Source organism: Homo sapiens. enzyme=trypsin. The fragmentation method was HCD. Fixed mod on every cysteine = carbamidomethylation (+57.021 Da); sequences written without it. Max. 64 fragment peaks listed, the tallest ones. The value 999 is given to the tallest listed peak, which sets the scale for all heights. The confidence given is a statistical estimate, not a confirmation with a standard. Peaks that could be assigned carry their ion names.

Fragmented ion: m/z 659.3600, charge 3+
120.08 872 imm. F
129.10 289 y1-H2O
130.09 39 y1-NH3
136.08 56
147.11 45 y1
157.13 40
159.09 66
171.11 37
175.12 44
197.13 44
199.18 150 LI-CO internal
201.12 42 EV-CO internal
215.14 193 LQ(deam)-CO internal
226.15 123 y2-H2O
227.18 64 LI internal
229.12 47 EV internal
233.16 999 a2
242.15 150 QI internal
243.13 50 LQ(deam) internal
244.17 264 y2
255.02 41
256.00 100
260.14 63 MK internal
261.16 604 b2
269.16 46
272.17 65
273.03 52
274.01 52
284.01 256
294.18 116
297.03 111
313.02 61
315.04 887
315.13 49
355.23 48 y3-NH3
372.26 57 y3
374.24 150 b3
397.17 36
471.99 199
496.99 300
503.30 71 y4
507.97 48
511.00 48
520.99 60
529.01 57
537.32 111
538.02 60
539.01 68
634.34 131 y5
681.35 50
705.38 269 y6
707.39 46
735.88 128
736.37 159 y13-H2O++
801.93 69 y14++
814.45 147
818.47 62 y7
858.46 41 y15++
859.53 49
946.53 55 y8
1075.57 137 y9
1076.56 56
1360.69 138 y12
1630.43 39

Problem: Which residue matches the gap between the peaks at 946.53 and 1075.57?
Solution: Observed difference: 129.04. Matching residue: glutamate (E). Residue mass: 129.04.

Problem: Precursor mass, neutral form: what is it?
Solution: From (m/z − 1.00728) × 3 we get 1975.058 Da.

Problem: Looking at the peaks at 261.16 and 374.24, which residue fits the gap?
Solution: Difference 113.08, in line with leucine or isoleucine (L/I) (residue mass 113.08).

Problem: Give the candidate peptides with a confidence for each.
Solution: FLILQ(deam)GEVEQIAMMKPK (0.85); else FLILQGEVEQIAMMKPK via the M+1 peak (0.15)

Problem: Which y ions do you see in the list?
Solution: y1, y2, y3, y4, y5, y6, y7, y8, y9, y12, y14 and y15.

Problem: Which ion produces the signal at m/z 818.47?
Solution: What appears at m/z 818.47 is y7, namely the last 7 residues (IAMMKPK), charge 1+.